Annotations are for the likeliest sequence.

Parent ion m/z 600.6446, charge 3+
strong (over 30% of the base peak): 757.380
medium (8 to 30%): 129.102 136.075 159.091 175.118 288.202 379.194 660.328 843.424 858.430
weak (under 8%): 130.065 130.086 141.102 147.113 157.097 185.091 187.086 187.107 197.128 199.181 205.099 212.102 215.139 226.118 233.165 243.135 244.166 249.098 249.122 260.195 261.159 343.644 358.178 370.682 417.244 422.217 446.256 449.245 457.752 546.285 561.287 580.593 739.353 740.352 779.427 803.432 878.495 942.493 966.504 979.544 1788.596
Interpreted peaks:
| m/z | ion |
|---|---|
| 175.118 | y1 +R |
| 288.202 | y2 +L |
| 417.244 | y3 +E |
| 546.285 | y4 +E |
| 660.328 | y5 +N |
| 757.380 | y6 +P |
| 379.194 | y6 2+ |
| 858.430 | y7 +T |
| 358.178 | b3 +M(+15.99)PL |
| 843.424 | b7 |
| 422.217 | b7 2+ |
| 942.493 | b8 +V |
| 740.352 | y6-NH3 |
| 370.682 | y6-NH3 2+ |
| 779.427 | b7-CH4SO |
| 878.495 | b8-CH4SO |
| 979.544 | b9-CH4SO |
| 212.102 | int(PN) |
Shortlist:
* M(+15.99)PLKLEDVTPNEELR, 0.99
Modifications: oxidation on M1 | Theoretical neutral mass: 1798.9135 Da | Precursor error: -0.8 ppm | Intensity explained: 66% | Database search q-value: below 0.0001 | Protein match: E4 ubiquitin-protein ligase UFD2 (UFD2, P54860) | Observed mass: 1798.912 Da | Order not fixed by the main ion series: M1-L3, K4-D7

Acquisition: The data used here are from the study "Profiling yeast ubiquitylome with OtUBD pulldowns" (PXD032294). Sample origin: Saccharomyces cerevisiae. Recorded for this sample: material: whole cell lysate, affinity pulldown eluate; medium: YPD; time: mid-exponential phase. The peptides come from proteins digested with trypsin. The spectra were recorded on Q Exactive.